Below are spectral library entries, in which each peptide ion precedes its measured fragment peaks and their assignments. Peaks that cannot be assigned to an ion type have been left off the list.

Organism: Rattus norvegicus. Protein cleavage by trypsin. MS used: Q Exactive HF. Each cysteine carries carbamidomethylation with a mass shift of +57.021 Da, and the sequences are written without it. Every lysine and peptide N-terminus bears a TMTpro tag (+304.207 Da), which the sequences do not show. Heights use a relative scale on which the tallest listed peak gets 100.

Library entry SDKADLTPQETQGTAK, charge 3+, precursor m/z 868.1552
226.118: 10 internal PQ
305.214: 7 cleaved tag
355.161: 8 internal PQE
451.319: 26 y1
456.208: 6 internal TPQE
507.273: 12 b2
522.357: 23 y2
623.404: 14 y3
680.426: 49 y4
791.457: 9 y5-NH3
808.484: 18 y5
909.531: 27 y6
939.575: 6 b3
1010.612: 7 b4
1020.562: 5 y7-H2O
1038.575: 19 y7
1125.639: 79 b5
1166.636: 13 y8
1210.729: 5 a6
1238.723: 46 b6
1246.663: 9 y9-NH3
1263.686: 72 y9
1311.776: 15 a7
1321.760: 19 b7-H2O
1339.771: 100 b7
1364.734: 9 y10
1477.817: 8 y11
1536.886: 6 a9
1564.882: 22 b9
1693.925: 24 b10
1776.960: 8 b11-H2O
1794.972: 11 b11
1923.030: 8 b12
1980.052: 5 b13
2096.184: 6 y14
Match confidence: 99%

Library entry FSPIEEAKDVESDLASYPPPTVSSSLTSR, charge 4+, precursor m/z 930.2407
136.076: 18 Y immonium
175.119: 11 y1
305.214: 11 cleaved tag
539.315: 8 b2
737.379: 6 y7
749.451: 11 b4
878.495: 10 b5
1007.538: 8 b6
1034.548: 26 y10
1131.601: 62 y11
1228.653: 100 y12
1510.878: 22 b8
1625.903: 31 b9
1724.971: 20 b10
1854.015: 18 b11
2056.074: 46 b13
2169.158: 13 b14
2240.195: 14 b15
2309.216: 39 b16-H2O
2327.227: 13 b16
2472.278: 8 b17-H2O
Match confidence: 99%